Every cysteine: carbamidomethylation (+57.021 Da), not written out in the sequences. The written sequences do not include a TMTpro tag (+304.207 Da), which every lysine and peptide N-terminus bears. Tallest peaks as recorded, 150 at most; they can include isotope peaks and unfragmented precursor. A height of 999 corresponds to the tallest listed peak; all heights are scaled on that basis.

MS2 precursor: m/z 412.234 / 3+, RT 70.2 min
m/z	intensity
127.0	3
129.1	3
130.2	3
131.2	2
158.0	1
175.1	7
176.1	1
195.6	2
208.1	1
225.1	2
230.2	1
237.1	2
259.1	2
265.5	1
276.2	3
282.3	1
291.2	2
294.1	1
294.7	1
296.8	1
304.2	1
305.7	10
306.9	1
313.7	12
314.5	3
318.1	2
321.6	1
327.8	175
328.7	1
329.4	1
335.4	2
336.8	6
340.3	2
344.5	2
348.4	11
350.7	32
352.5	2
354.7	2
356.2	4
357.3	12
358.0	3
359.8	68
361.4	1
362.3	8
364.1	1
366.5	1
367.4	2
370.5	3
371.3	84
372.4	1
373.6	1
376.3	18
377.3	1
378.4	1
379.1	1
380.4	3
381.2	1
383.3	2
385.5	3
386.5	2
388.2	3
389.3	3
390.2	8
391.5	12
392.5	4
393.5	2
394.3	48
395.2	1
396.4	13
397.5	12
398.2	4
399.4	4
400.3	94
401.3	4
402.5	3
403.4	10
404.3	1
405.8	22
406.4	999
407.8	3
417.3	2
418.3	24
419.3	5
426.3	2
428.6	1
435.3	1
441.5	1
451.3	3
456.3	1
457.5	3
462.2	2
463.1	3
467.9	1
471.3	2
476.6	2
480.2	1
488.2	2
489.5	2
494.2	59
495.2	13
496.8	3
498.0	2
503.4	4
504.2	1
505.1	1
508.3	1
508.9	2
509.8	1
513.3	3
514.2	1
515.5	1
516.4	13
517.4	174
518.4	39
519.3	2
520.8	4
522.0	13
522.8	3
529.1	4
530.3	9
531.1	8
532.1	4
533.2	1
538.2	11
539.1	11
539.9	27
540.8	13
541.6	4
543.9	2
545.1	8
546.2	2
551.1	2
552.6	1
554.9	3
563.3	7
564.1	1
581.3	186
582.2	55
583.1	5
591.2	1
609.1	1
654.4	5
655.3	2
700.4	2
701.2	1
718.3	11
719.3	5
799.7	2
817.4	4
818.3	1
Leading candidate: IVHSSMTR - 95%
Intensity explained: 79%; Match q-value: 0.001; Protein's organism: Homo sapiens; Order taken from the database: S5-R8
Fragment ions: 494.2 = y4, 581.3 = y5, 359.8 = y6++, 418.3 = b1, 517.4 = b2, 327.8 = b3++, 371.3 = b4++, 350.7 = y6-H2O++, 400.3 = y7-H2O++, 405.8 = b5-H2O++, 406.4 = p-H2O+++, 419.3 = b1 13C, 495.2 = y4 13C, 518.4 = b2 13C, 582.2 = y5 13C

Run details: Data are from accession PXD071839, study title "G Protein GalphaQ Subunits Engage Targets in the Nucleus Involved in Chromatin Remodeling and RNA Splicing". The sample was taken from Homo sapiens. The digesting enzyme was trypsin. Instrument: Orbitrap Fusion, CID. MS2 resolution: low (0.5 m/z tolerance).